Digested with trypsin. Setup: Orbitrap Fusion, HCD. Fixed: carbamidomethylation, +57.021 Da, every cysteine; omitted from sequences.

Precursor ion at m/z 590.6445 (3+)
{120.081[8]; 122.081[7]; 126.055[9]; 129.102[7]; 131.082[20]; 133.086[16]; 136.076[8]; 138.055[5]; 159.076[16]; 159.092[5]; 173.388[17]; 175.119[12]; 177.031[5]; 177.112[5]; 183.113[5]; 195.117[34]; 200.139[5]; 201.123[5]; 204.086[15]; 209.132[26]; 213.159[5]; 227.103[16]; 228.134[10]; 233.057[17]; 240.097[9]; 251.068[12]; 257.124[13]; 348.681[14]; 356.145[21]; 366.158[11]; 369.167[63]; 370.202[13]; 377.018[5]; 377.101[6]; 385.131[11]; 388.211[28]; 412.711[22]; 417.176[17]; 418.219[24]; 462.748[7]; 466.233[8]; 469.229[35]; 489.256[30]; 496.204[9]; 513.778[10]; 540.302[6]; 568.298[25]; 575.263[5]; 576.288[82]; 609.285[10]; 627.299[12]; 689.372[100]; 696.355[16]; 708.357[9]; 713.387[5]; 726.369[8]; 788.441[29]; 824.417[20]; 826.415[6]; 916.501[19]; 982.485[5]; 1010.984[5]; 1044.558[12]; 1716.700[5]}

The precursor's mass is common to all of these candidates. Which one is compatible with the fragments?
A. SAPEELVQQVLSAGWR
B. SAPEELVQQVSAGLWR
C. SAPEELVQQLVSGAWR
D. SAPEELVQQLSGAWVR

A, SAPEELVQQVLSAGWR.

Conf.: confident, 99%
Identified fragments:
131.082 a2
159.076 b2
159.092 imm(W)
175.119 y1
183.113 int. LS-18
201.123 int. LS
213.159 int. LV
227.103 int. PE
228.134 a3
257.124 int. QQ
356.145 int. PEE
418.219 y3
469.229 int. PEEL
489.256 y4
496.204 b5-18
513.778 y9-18^2+
568.298 int. PEELV
576.288 y5
609.285 b6-18
627.299 b6
689.372 y6
696.355 int. PEELVQ
708.357 b7-18
726.369 b7
788.441 y7
916.501 y8
982.485 b9
1044.558 y9